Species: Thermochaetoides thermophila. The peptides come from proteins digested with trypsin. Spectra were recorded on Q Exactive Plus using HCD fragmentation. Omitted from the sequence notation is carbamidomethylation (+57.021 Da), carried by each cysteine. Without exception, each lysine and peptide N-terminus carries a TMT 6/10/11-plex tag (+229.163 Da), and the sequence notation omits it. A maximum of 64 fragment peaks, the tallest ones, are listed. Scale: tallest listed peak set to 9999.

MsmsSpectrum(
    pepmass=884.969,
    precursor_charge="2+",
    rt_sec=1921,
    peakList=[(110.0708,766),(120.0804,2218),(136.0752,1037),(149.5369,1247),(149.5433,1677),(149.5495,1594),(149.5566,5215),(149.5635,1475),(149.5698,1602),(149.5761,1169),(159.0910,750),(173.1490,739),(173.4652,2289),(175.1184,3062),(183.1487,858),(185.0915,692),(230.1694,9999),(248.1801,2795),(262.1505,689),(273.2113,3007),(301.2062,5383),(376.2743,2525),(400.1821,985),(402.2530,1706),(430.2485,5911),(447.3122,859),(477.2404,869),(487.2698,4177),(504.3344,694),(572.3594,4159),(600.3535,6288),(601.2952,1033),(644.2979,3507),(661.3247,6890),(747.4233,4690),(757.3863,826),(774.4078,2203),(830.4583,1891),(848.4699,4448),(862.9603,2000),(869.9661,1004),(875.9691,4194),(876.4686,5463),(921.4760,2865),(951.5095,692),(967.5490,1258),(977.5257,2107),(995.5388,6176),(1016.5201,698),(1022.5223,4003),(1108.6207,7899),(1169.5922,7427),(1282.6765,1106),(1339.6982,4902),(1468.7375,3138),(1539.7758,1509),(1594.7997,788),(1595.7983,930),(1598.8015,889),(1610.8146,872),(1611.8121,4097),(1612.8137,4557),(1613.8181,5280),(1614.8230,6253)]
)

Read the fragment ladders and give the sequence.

Precursor m/z = 884.969, charge = 2+, neutral mass = 1767.923 Da.

y series read C-terminus first; origin at water plus a proton (19.018):
y1 175.1184: +156.1006 = R
y2 262.1505: +87.0321 = S
y4 477.2404: +215.0899 = possibly N + T, or Q + S
y6 661.3247: +184.0843 = possibly P + S
y7 774.4078: +113.0831 = L/I
y8 921.4760: +147.0682 = F
y9 1022.5223: +101.0463 = T
y10 1169.5922: +147.0699 = F
y11 1282.6765: +113.0843 = L/I
y12 1339.6982: +57.0217 = G
y13 1468.7375: +129.0393 = E
From the last y ion to the intact peptide (MH+): 300.19 = A with the terminal +229.16

We read the b series from the N-terminus, starting from a proton (1.007):
b1 301.2062: +300.1989 = A with the terminal +229.16
b2 430.2485: +129.0423 = E
b3 487.2698: +57.0213 = G
b4 600.3535: +113.0837 = L/I
b5 747.4233: +147.0698 = F
b6 848.4699: +101.0466 = T
b7 995.5388: +147.0689 = F
b8 1108.6207: +113.0819 = L/I

From these steps alone: AEGLFTFL(184.0843 Da)(215.0899 Da)SR. Mass does not tell L from I, so L stands for either.

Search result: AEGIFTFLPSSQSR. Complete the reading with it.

PS accounts for the 184.0843 gap (calc. 184.085).
SQ accounts for the 215.0899 gap (calc. 215.091).
Its calculated mass is 1767.936 Da, and the precursor gives 1767.923.

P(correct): 99%
Ion assignments:
230.1694  intact tag
1108.6207  b8
1169.5922  y10
661.3247  y6
600.3535  b4
995.5388  b7
430.2485  b2
876.4686  precursor-H2O 2+ M+1
301.2062  b1
1339.6982  y12
747.4233  b5
848.4699  b6
875.9691  precursor-H2O 2+
487.2698  b3
572.3594  a4
1022.5223  y9
644.2979  y6-NH3
1468.7375  y13
175.1184  y1
273.2113  a1
921.4760  y8
120.0804  F immonium
774.4078  y7
977.5257  b7-H2O
830.4583  b6-H2O
402.2530  a2
967.5490  a7
1282.6765  y11
400.1821  int(PSSQ)
477.2404  y4
757.3863  y7-NH3
185.0915  int(PS)
262.1505  y2